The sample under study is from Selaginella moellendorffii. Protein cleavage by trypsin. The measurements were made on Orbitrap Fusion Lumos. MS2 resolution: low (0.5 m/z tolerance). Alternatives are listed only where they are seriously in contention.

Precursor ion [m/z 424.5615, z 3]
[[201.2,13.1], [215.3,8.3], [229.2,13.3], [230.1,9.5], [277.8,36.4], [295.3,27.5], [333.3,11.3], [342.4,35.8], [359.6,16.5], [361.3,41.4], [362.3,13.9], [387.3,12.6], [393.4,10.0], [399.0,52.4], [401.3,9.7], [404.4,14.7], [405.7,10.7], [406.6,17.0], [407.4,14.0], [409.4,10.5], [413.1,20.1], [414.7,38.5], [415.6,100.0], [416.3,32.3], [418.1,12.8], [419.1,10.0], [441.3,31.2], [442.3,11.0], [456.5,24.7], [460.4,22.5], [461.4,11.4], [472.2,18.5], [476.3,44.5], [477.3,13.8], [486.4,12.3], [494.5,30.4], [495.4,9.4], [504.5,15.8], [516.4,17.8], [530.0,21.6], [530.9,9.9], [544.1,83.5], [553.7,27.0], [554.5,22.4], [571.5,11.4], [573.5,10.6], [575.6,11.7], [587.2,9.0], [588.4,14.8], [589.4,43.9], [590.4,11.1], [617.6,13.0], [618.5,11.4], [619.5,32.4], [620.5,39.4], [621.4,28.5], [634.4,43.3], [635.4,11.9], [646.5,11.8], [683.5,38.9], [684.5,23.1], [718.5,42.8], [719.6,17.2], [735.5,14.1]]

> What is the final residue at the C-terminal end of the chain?
R = arginine.

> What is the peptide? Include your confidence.
RGQVLEIDGER
How sure: high

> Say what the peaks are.
277.8 b5 2+
295.3 y5 2+
342.4 b6 2+ or b3
361.3 y3
362.3 y3 M+1
399.0 b7 2+
441.3 b4
442.3 b4 M+1
456.5 b8 2+
476.3 y4
477.3 y4 M+1
530.0 y9 2+
589.4 y5
590.4 y5 M+1
683.5 b6
718.5 y6
719.6 y6 M+1

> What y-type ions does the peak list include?
y3, y4, y5, y6 and y9.

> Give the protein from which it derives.
Vacuolar proton pump subunit B (SELMODRAFT_182820, D8SUK7), residues 50 to 60; the same sequence is also encoded elsewhere (other genes: 1).

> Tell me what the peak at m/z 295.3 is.
Peak m/z 295.3 -> y5 2+: the last 5 residues (IDGER), charge 2+.